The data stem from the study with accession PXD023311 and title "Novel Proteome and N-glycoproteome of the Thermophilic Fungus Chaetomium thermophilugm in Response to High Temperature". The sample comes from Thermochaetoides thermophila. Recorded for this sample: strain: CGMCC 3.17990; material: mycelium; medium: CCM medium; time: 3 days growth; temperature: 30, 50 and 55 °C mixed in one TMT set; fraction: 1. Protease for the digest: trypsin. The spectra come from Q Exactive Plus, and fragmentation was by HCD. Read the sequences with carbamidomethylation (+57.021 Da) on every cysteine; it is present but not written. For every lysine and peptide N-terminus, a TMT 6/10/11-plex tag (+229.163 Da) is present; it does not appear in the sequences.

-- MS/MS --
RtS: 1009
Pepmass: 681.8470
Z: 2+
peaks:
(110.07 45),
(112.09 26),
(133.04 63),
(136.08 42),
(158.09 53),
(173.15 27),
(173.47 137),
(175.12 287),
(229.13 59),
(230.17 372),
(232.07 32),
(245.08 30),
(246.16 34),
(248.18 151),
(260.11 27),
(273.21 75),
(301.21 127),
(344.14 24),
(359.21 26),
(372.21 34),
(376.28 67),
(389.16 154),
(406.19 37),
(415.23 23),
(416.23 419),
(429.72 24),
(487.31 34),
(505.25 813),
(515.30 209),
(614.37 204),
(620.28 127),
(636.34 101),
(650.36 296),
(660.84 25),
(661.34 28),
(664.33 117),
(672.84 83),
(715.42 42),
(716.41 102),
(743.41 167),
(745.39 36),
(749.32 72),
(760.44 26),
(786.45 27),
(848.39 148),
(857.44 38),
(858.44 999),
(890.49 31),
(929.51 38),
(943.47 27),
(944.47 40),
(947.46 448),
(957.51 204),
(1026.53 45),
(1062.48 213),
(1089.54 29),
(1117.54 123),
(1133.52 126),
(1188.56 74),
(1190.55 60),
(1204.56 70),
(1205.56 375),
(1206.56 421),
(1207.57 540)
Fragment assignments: b6 858.44 | y4 505.25 | y8 947.46 | b2 416.23 | intact tag 230.17 | y1 175.12 | y9 1062.48 | b3 515.30 | b4 614.37 | b7 957.51 | b5 743.41 | y3-NH3 389.16 | y7 848.39 | b1 301.21 | y5 620.28 | b8 1117.54 | precursor-H2O++ 672.84 | a1 273.21 | y6 749.32 | C(cam) immonium 133.04 | y2-NH3 229.13 | y1-NH3 158.09 | a5 715.42 | a7 929.51 | y3 406.19 | y2 246.16 | a3 487.31 | int(CA) 232.07 | int(ED) 245.08 | a8 1089.54 | int(VC) 260.11 | R-NH3 immonium 112.09 | int(VED) 344.14
Matches: {"ADVVEDVCAR": "very high, 99%"}
Mods: only the fixed ones
Elemental formula: C53[13C]4H96N15[15N]O20S
Share of listed intensity explained: 64%
Cleavages seen: 9 of 9
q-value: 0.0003
Species: Chaetomium thermophilum
Precursor neutral mass: 1361.679 Da
Order taken from the database: none